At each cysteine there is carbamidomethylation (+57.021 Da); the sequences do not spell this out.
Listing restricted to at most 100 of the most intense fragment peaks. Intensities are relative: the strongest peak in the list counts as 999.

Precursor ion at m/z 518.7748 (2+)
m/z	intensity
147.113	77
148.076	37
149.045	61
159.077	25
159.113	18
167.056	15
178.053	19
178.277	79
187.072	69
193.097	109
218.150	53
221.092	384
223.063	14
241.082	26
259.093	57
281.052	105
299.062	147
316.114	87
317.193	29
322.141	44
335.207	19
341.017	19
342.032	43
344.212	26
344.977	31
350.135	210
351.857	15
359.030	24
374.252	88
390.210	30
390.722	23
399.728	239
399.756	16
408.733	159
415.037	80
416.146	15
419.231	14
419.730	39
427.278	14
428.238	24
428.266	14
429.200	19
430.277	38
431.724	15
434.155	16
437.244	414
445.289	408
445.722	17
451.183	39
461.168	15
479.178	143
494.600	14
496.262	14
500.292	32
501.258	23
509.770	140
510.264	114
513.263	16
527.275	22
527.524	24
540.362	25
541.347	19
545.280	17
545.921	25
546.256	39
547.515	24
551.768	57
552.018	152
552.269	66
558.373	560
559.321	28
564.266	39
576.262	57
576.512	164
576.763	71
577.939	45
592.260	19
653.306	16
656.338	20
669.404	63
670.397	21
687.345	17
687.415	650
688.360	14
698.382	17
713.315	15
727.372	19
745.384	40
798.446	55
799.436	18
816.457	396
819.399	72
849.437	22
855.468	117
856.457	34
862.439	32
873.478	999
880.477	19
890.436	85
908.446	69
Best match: YGEELARAK (very strong)
Molecular formula: C45H73N13O15
Theoretical neutral mass: 1035.5349 Da
Share of listed intensity explained: 74%
Bonds covered: 8 of 8
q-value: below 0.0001
Precursor neutral mass: 1035.535 Da
Order taken from the database: none
Fragment annotation:
| m/z | ion |
|---|---|
| 147.11 | y1+ |
| 159.08 | int. GE-CO |
| 187.07 | int. GE |
| 193.10 | a2+ |
| 218.15 | y2+ |
| 221.09 | b2+ |
| 241.08 | int. EE-H2O |
| 259.09 | int. EE |
| 316.11 | int. GEE |
| 322.14 | a3+ |
| 335.21 | y6-H2O++ |
| 344.21 | y6++ |
| 350.14 | b3+ |
| 374.25 | y3+ |
| 399.73 | y7-H2O++ |
| 408.73 | y7++ |
| 427.28 | y4-H2O+ |
| 428.24 | y8-H2O++ |
| 428.27 | y4-NH3+ |
| 429.20 | int. GEEL |
| 437.24 | y8++ |
| 445.29 | y4+ |
| 445.72 | b8++ |
| 451.18 | a4+ |
| 461.17 | b4-H2O+ |
| 479.18 | b4+ |
| 509.77 | precursor-H2O++ |
| 510.26 | precursor-NH3++ |
| 541.35 | y5-NH3+ |
| 558.37 | y5+ |
| 564.27 | a5+ |
| 592.26 | b5+ |
| 669.40 | y6-H2O+ |
| 687.42 | y6+ |
| 798.45 | y7-H2O+ |
| 799.44 | y7-NH3+ |
| 816.46 | y7+ |
| 819.40 | b7+ |
| 855.47 | y8-H2O+ |
| 856.46 | y8-NH3+ |
| 862.44 | a8+ |
| 873.48 | y8+ |
| 890.44 | b8+ |

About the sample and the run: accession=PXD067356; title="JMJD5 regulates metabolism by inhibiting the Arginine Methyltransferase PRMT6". Species listed for the study: Homo sapiens and Mus musculus. Experimental condition: genotype: JMJD5 catalytically dead mutant. Enzymatic digestion was performed using trypsin. Acquisition: HCD on Orbitrap Fusion Lumos.